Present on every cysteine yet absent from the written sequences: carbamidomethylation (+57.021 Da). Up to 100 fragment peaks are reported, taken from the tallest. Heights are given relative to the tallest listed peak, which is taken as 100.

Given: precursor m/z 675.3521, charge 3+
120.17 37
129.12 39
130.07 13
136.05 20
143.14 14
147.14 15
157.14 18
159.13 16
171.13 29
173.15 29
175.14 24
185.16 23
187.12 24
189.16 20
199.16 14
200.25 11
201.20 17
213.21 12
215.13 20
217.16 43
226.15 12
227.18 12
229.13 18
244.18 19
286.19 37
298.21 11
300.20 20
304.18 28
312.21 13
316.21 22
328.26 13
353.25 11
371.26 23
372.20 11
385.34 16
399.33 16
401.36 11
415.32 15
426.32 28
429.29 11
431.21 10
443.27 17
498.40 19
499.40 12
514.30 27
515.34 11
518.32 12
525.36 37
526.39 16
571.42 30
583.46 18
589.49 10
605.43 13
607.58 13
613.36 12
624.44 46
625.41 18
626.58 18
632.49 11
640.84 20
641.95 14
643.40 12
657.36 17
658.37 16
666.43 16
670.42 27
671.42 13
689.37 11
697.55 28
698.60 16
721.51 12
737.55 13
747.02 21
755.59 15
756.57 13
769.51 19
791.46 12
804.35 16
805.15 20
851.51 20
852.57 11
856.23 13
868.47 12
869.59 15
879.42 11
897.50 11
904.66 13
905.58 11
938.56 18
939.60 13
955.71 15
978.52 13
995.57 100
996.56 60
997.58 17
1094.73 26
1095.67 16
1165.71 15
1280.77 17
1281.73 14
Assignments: 175.14 = y1 +R | 312.21 = y2 +H | 426.32 = y3 +N | 525.36 = y4 +V | 624.44 = y5 +V | 737.55 = y6 +I | 851.51 = y7 +N | 938.56 = y8 +S | 995.57 = y9 +G | 1094.73 = y10 +V | 1165.71 = y11 +A | 583.46 = y11++ | 1280.77 = y12 +D | 640.84 = y12++ | 697.55 = y13++ +L | 747.02 = y14++ +V | 904.66 = y17++ +SID | 217.16 = b2 +TD | 304.18 = b3 +S | 199.16 = b2-H2O | 286.19 = b3-H2O | 514.30 = b5-H2O | 613.36 = b6-H2O | 189.16 = a2 | 498.40 = y9++ or y14+++ | 526.39 = y4 M+1 | 625.41 = y5 M+1 | 852.57 = y7 M+1 | 939.60 = y8 M+1 | 996.56 = y9 M+1 | 1095.67 = y10 M+1 | 1281.73 = y12 M+1
Assignment: TDSIDVLDAVGSNIVVNHR (near certain, 99%)
PTMs: none
Elemental formula: C85H142N26O31
Calculated mass: 2023.0334 Da
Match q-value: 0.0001
Source protein: NADH-ubiquinone oxidoreductase 75 kDa subunit, mitochondrial (A0A913Y037)

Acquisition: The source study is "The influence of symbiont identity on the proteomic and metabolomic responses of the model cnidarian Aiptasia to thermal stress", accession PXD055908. Biological source: Exaiptasia diaphana. Sample conditions: material: host tissue fraction (symbionts removed). The sample was digested using trypsin. Acquired on Orbitrap Fusion Lumos with HCD. Fragment masses are of low resolution, good to about 0.5 m/z.